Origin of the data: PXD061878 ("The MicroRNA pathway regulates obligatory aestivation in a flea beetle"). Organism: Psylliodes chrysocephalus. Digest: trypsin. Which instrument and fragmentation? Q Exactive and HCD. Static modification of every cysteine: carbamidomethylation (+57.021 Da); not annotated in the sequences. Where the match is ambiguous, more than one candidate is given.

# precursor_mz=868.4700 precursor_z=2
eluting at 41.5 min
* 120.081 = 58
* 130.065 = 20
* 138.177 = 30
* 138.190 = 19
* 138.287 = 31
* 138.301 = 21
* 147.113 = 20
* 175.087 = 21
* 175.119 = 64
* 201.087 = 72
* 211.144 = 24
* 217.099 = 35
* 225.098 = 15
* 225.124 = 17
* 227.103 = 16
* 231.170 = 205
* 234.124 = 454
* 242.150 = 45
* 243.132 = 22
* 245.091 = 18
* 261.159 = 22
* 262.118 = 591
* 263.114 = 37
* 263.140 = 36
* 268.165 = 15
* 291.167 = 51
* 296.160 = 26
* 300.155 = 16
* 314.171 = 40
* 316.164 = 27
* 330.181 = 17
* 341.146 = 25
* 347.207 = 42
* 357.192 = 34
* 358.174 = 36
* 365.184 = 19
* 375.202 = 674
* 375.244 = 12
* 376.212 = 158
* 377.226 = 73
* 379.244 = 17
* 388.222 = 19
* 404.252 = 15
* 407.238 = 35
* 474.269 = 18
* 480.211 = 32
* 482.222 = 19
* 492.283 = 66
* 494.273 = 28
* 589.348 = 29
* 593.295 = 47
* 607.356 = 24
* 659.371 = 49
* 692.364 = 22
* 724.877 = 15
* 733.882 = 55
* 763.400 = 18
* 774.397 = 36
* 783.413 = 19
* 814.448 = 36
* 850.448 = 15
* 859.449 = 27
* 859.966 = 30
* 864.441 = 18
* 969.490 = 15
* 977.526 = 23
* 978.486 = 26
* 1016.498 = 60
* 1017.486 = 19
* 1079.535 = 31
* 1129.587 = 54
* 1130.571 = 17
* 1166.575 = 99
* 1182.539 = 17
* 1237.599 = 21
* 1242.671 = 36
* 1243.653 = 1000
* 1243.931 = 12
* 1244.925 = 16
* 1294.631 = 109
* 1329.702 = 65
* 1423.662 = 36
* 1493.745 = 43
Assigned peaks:
175.119 → y1
814.448 → y7
1016.498 → y9
1129.587 → y10
1242.671 → y11
1329.702 → y12
733.882 → y13^2
783.413 → y14^2
407.238 → b4
494.273 → b5
607.356 → b6
724.877 → y13-18^2
589.348 → b6-18
379.244 → a4
859.966 → precursor-17^2
Leading candidate: VAVHSLLSDSPVLQDR (0.90)
Modified residues: none | Molecular formula: C75H126N22O25 | Monoisotopic mass: 1734.9264 Da | Intensity explained: 10% | Bond coverage: 8 of 15 | Protein: PPPDE domain-containing protein (PSYICH_LOCUS9879, A0A9P0GHG8) | Protein's organism: Psylliodes chrysocephalus | Residues whose order the peaks leave open: V1-A2, S8-D9, S10-D15